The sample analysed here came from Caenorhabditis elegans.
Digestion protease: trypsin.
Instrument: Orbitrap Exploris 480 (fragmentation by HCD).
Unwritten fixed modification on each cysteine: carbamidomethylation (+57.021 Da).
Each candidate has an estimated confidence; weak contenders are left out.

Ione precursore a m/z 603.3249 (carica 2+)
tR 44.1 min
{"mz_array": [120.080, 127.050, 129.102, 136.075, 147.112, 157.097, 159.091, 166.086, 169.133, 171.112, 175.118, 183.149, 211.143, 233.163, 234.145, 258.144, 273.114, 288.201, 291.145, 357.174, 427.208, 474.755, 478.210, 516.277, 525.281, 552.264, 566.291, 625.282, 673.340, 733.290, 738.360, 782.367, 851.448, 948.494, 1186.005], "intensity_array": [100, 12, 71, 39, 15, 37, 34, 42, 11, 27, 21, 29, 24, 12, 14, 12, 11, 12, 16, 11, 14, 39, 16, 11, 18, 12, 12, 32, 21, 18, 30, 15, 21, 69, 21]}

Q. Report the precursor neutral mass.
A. Subtract 1.00728 from the m/z and multiply the result by 2: 1204.635 Da.

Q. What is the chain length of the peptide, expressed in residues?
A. It contains 11 residues.

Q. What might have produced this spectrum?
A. GVTPLIFDESK
Match confidence: confident, 99%

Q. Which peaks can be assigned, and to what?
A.
120.080 → F immonium
129.102 → a2
948.494 → y8
474.755 → y8(2+)
157.097 → b2
625.282 → y5
738.360 → y6
183.149 → internal PL-28
211.143 → internal PL
851.448 → y7
525.281 → y9(2+)
478.210 → y4
147.112 → y1
234.145 → y2
258.144 → b3
566.291 → y10-17(2+)
516.277 → y9-18(2+)

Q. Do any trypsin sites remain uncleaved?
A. The peptide contains none.

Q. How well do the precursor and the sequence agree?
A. Theory gives m/z 603.3243; the error is then +1.1 ppm.

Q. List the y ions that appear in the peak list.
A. y1, y2, y4, y5, y6, y7, y8 and y9.